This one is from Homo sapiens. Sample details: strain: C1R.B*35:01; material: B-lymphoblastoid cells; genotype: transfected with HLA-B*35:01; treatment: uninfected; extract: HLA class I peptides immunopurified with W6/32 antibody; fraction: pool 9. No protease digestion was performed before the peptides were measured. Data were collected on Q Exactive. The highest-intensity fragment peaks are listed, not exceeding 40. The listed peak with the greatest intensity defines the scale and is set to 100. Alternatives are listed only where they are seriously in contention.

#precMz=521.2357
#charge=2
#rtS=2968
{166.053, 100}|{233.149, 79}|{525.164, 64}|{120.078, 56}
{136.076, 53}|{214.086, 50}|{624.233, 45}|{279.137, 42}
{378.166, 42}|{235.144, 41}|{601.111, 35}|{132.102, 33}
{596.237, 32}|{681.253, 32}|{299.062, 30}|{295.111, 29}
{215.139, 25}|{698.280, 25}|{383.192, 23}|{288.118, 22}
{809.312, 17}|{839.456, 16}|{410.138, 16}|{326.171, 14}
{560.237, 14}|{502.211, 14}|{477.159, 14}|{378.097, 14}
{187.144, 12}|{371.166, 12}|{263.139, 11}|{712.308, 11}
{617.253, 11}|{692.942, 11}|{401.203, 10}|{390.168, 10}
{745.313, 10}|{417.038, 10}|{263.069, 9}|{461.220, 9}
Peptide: FM(ox)DDVGQTL, probability 99%
Chemical formula: C44H68N10O17S | Monoisotopic mass: 1040.4485 Da | Explained intensity: 39% | Cleavages seen: 7 of 8 | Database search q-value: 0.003 | Protein: E3 ubiquitin-protein ligase HECTD1 (HECTD1, Q9ULT8) | Protein positions: 391-399 | Residues whose order the peaks leave open: F1-M2
Marked peaks:
| m/z | ion |
|---|---|
| 233.15 | y2+ |
| 525.16 | b4+ |
| 624.23 | b5+ |
| 132.10 | y1+ |
| 596.24 | a5+ |
| 681.25 | b6+ |
| 295.11 | b2+ |
| 215.14 | y2-H2O+ |
| 809.31 | b7+ |
| 410.14 | b3+ |
| 560.24 | b5-CH4SO+ |
| 378.10 | int. M(ox)DD |
| 617.25 | b6-CH4SO+ |
| 401.20 | y4-NH3+ |
| 745.31 | b7-CH4SO+ |